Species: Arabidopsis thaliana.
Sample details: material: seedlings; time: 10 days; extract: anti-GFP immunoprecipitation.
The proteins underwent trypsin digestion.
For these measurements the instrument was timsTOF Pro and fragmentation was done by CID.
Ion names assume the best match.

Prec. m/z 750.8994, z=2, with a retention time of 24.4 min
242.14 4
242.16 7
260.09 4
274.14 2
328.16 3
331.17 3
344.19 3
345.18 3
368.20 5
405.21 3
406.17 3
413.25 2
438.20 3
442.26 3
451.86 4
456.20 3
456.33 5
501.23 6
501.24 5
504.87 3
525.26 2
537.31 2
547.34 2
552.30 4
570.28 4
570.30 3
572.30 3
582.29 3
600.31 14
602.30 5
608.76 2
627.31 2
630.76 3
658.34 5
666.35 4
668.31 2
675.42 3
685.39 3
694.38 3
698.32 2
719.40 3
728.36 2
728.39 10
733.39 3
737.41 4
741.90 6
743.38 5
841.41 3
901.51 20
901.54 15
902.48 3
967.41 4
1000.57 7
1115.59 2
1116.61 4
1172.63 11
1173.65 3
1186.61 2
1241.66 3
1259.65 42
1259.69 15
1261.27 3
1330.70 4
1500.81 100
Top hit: unidentified
Observed mass: 1499.784 Da